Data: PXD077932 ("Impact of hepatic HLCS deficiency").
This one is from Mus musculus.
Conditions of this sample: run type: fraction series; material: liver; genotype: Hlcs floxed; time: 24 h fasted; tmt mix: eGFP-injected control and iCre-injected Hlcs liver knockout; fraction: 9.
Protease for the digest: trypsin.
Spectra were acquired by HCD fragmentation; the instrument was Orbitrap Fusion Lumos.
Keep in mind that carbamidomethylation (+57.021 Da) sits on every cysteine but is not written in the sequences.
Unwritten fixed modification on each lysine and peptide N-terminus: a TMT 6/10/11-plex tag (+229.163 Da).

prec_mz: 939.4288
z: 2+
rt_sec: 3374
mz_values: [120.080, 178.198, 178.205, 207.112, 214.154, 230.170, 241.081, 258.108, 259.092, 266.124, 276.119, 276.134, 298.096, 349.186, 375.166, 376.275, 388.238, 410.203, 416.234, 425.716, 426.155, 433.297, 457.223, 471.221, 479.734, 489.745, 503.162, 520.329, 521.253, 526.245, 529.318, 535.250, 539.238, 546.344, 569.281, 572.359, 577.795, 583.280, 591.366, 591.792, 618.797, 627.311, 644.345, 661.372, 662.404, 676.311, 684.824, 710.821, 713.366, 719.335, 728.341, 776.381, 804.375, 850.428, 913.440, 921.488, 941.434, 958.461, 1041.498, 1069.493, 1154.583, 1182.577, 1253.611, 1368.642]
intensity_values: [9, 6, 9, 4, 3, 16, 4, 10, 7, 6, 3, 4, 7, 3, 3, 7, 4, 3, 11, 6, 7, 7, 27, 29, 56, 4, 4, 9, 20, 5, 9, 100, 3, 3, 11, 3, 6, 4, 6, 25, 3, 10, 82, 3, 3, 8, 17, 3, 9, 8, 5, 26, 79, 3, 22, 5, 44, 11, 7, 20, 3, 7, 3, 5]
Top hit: GELDCHQLADSFQE
Reliability: very strong, 99%
Mods: only the fixed ones
Calculated monoisotopic mass: 1876.8464 Da
Error: -1.8 ppm
Matched intensity: 68%
Bonds covered: 11 of 13
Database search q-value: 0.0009
Species: Mus musculus
Precursor neutral mass: 1876.843 Da
Explained peaks: 276.119: y2, 416.234: b2, 529.318: b3, 644.345: b4, 804.375: b5, 941.434: b6, 1069.493: b7, 535.250: b7++, 1182.577: b8, 591.792: b8++, 1253.611: b9, 627.311: b9++, 1368.642: b10, 684.824: b10++, 728.341: b11++, 258.108: y2-H2O, 259.092: y2-NH3, 526.245: b7-H2O++, 583.280: b8-NH3++, 618.797: b9-NH3++, 676.311: b10-NH3++, 719.335: b11-H2O++, 388.238: a2, 776.381: a5, 913.440: a6, 1041.498: a7, 1154.583: a8, 266.124: int HQ, 276.134: int FQ, 298.096: int CH, 426.155: int CHQ, 539.238: int CHQL, 120.080: imm. F, 230.170: whole tag